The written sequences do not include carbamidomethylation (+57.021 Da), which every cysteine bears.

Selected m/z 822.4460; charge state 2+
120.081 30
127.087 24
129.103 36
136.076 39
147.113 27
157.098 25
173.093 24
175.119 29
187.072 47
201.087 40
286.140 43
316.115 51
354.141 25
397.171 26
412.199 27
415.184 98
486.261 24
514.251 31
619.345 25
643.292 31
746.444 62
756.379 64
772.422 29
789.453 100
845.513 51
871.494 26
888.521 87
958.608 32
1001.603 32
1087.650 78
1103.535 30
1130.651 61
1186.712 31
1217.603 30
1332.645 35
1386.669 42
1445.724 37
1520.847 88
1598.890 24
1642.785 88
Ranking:
- VGEEVEIVGIK[Carbamyl]ETAK | 85%
- something unlisted | 15%
PTMs: carbamylation on K11; Molecular formula: C71H122N18O26; Theoretical neutral mass: 1642.8778 Da; Precursor mass error: -0.2 ppm; Intensity explained: 51%; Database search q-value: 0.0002
Fragment ions:
y1 147.113
y5 619.345
y7 789.453
y8 888.521
y9 1001.603
y10 1130.651
b2 157.098
b3 286.140
b4 415.184
b5 514.251
b6 643.292
b7 756.379
y7-NH3 772.422
y8-NH3 871.494
b4-H2O 397.171
a2 129.103
a5 486.261
internal TA 173.093
internal GE 187.072
internal GEE 316.115

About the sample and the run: The sample is from Enterobacter cloacae. Sample conditions: strain: ATCC 23355; material: cell lysate; extract: streptavidin enrichment of click-labelled proteins. The protease here was trypsin. What were the spectra measured on? Q Exactive Plus. These are deconvoluted peaks, so an ion of higher charge, the precursor included, can appear at its 1+ m/z.